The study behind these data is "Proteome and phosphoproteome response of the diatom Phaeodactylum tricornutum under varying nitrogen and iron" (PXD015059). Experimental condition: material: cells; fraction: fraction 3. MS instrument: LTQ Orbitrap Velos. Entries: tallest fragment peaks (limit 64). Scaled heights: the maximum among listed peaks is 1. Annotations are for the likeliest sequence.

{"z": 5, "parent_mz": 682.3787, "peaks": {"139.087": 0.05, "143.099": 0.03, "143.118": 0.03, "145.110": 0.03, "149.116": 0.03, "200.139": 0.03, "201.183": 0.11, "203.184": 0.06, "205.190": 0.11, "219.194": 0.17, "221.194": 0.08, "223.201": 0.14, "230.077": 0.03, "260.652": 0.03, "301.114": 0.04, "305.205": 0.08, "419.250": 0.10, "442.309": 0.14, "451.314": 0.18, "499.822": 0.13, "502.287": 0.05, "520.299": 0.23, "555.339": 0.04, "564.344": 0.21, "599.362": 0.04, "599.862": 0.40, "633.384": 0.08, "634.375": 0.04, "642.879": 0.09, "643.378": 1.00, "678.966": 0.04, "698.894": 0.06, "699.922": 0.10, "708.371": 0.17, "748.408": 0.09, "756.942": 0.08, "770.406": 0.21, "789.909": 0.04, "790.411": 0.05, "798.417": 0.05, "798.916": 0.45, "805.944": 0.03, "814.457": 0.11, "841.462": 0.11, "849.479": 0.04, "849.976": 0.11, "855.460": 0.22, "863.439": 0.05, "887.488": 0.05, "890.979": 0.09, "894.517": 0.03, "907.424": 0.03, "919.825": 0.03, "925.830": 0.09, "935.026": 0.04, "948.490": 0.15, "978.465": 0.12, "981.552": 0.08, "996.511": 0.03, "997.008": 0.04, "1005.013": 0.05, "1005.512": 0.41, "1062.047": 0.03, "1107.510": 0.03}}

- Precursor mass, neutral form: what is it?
  Mass (neutral) 3406.857 Da, computed as (m/z − 1.00728) × 5.

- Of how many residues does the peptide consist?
  Number of residues: 20.

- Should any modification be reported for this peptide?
  Yes. Modification(s): an iTRAQ 8-plex tag on the N-terminus, an iTRAQ 8-plex tag on K8, an iTRAQ 8-plex tag on K19 and an iTRAQ 8-plex tag on K20.

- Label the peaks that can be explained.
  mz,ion
451.314,y1 +K(+304.21)
442.309,y2++ +K(+304.21)
499.822,y3++ +D
564.344,y4++ +E
599.862,y5++ +A
643.378,y6++ +S
699.922,y7++ +L
756.942,y8++ +N
814.457,y9++ +D
849.976,y10++ +A
935.026,y12++ +GL
887.488,y16+++
925.830,y17+++ +D
419.250,b1 +(+304.21)-N
520.299,b2 +T
633.384,b3 +L
748.408,b4 +D
863.439,b5 +D
978.465,b6 +D
1107.510,b7 +E
770.406,b8++ +K(+304.21)
798.916,b9++ +G
855.460,b10++ +L
890.979,b11++ +A
948.490,b12++ +D
1005.512,b13++ +N
1062.047,b14++ +L
555.339,y4-H2O++
634.375,y6-H2O++
805.944,y9-NH3++
841.462,y10-NH3++
502.287,b2-H2O
789.909,b9-H2O++
790.411,b9-NH3++
996.511,b13-H2O++
997.008,b13-NH3++
678.966,precursor-NH3^5
230.077,DN internal
301.114,ADN internal

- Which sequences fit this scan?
  (+304.21)-NTLDDDEK(+304.21)GLADNLSAEDK(+304.21)K(+304.21), confident, 99%